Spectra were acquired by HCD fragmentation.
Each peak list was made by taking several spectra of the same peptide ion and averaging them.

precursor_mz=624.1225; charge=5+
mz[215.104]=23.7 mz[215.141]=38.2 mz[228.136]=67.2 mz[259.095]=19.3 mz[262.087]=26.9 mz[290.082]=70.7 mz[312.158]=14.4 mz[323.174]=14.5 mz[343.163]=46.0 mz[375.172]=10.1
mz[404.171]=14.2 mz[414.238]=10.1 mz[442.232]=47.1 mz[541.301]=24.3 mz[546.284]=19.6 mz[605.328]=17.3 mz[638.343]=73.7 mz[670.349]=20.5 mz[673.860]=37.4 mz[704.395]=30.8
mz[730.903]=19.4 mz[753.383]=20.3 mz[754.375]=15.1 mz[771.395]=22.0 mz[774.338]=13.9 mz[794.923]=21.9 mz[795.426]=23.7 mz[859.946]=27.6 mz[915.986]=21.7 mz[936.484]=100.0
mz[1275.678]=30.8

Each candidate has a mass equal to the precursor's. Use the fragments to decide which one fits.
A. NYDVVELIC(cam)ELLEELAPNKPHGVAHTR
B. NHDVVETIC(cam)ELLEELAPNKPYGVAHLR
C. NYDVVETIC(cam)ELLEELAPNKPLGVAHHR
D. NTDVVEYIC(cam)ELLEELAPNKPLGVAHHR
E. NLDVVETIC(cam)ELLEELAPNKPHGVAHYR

E - NLDVVETIC(cam)ELLEELAPNKPHGVAHYR.

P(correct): 99%
Ion assignments:
mz,ion
936.484,y8
638.343,y11(2+)
290.082,internal C(cam)E
228.136,b2
442.232,b4
343.163,b3
215.141,internal TI
673.860,y12(2+)
1275.678,y11
262.087,internal C(cam)E-28
541.301,b5
215.104,internal DV
795.426,y14(2+) isotope
771.395,b7
794.923,y14(2+)
915.986,y16(2+)
670.349,b6
753.383,b7-18
546.284,y4
259.095,internal EE
754.375,b7-18 isotope
323.174,y5(2+)
414.238,a4
375.172,internal TIC(cam)